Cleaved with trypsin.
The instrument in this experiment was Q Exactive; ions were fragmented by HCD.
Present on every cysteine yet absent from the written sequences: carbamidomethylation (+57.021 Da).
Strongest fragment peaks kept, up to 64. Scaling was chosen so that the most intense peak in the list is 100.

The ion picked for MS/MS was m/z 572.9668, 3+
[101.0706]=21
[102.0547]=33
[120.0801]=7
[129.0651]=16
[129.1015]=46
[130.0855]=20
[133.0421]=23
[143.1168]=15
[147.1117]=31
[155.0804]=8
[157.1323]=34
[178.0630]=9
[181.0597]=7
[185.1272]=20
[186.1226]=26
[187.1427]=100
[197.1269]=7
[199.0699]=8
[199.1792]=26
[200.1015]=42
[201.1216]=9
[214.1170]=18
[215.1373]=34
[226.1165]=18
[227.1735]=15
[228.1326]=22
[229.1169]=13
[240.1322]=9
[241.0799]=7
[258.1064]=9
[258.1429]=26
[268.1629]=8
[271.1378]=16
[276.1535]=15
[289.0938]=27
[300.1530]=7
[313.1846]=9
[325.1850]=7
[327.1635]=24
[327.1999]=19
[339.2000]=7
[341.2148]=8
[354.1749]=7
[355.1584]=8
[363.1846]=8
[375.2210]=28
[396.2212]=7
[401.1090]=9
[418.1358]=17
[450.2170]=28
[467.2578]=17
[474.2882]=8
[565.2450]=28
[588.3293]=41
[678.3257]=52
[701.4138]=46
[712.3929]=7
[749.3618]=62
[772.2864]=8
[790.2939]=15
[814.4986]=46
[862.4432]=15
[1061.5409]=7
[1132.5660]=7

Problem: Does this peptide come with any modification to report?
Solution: No, none to report.

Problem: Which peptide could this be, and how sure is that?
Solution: ESGVCQELLINVVEK
Estimated probability: 99%
Close rivals: none

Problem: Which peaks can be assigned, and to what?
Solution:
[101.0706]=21 Q immonium
[102.0547]=33 a1
[120.0801]=7 unknown
[129.0651]=16 unknown
[129.1015]=46 y1-18
[130.0855]=20 y1-17
[133.0421]=23 C(cam) immonium
[143.1168]=15 unknown
[147.1117]=31 y1
[155.0804]=8 unknown
[157.1323]=34 unknown
[178.0630]=9 unknown
[181.0597]=7 unknown
[185.1272]=20 unknown
[186.1226]=26 unknown
[187.1427]=100 unknown
[197.1269]=7 unknown
[199.0699]=8 b2-18
[199.1792]=26 unknown
[200.1015]=42 unknown
[201.1216]=9 unknown
[214.1170]=18 unknown
[215.1373]=34 unknown
[226.1165]=18 unknown
[227.1735]=15 unknown
[228.1326]=22 unknown
[229.1169]=13 unknown
[240.1322]=9 unknown
[241.0799]=7 unknown
[258.1064]=9 unknown
[258.1429]=26 y2-18
[268.1629]=8 unknown
[271.1378]=16 unknown
[276.1535]=15 y2
[289.0938]=27 unknown
[300.1530]=7 unknown
[313.1846]=9 int(NVV)
[325.1850]=7 unknown
[327.1635]=24 unknown
[327.1999]=19 int(INV)
[339.2000]=7 unknown
[341.2148]=8 int(LIN)
[354.1749]=7 unknown
[355.1584]=8 b4-18
[363.1846]=8 unknown
[375.2210]=28 y3
[396.2212]=7 unknown
[401.1090]=9 unknown
[418.1358]=17 int(CQE)
[450.2170]=28 unknown
[467.2578]=17 unknown
[474.2882]=8 y4
[565.2450]=28 unknown
[588.3293]=41 y5
[678.3257]=52 unknown
[701.4138]=46 y6
[712.3929]=7 unknown
[749.3618]=62 unknown
[772.2864]=8 b7-18
[790.2939]=15 b7
[814.4986]=46 y7
[862.4432]=15 unknown
[1061.5409]=7 unknown
[1132.5660]=7 unknown
Probably mixed in: TLAGAAVAGAALAIDSSEK, charge 3, m/z 572.64; its peaks: 215.1373 (b2), 363.1846 (y3), 450.2170 (y4), 565.2450 (y5), 678.3257 (y6), 712.3929 (b9), 749.3618 (y7), 862.4432 (y8), 1061.5409 (y11)